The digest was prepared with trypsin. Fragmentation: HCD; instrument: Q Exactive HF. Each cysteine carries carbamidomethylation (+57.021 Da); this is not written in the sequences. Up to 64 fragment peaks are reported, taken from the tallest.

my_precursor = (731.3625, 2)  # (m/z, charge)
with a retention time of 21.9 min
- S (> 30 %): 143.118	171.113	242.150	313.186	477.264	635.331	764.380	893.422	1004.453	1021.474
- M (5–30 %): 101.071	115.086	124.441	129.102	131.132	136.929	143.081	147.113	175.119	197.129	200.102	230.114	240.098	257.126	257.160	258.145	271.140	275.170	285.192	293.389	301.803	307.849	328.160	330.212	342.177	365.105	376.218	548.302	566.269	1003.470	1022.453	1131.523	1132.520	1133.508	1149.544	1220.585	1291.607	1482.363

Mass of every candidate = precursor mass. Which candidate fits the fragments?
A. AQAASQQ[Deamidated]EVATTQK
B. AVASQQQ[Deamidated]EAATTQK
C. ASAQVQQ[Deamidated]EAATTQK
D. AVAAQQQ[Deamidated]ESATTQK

D fits best. Matched b and y ions stand at 8 for A, 9 for B, 6 for C and 15 for D.

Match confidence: confident
Explained peaks:
Q immonium: 101.071
int(AA-28): 115.086
y1-18: 129.102
int(AA): 143.081
a2: 143.118
y1: 147.113
b2: 171.113
int(AQ): 200.102
int(TQ): 230.114
b3: 242.150
y2-18: 257.160
y2-17: 258.145
int(AAQ): 271.140
y2: 275.170
a4: 285.192
b4: 313.186
int(AQQ): 328.160
y3: 376.218
y4: 477.264
y5: 548.302
y10-18^2+: 566.269
y6: 635.331
y7: 764.380
y8: 893.422
y9-18: 1003.470
y9-17: 1004.453
y9: 1021.474
y10-18: 1131.523
y10-17: 1132.520
y10: 1149.544
y11: 1220.585
y12: 1291.607